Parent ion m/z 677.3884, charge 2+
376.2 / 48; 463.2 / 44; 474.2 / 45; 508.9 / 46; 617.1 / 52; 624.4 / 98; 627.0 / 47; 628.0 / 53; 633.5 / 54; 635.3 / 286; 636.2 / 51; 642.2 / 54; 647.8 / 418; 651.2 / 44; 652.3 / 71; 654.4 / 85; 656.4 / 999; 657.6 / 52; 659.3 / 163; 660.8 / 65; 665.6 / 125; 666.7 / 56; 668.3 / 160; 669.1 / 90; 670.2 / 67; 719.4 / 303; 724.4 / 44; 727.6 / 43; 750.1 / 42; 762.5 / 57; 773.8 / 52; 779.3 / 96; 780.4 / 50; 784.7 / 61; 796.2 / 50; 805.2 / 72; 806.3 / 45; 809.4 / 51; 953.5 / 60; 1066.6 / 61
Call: [TMT6plex]-NFIDSFLIR [secure]
PTMs: a TMT 6/10/11-plex tag on the N-terminus | Molecular formula: C61[13C]4H101N14[15N]O16 | Precursor error: -2.4 ppm | Intensity explained: 23% | Backbone bonds with an ion: 3 of 8 | Observed mass: 1352.762 Da | Order not fixed by the main ion series: N1-D4, S5-F6, I8-R9
Ions assigned:
b4: 719.4
y5: 635.3
prec-H2O++: 668.3
b7: 1066.6
b6: 953.5
y5 13C: 636.2
b2-NH3: 474.2
a2: 463.2

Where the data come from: Sample from Rattus norvegicus. Protease for the digest: trypsin. How were the spectra acquired? On Orbitrap Fusion Lumos, using CID. Low-resolution MS/MS; allow 0.5 m/z on fragment masses.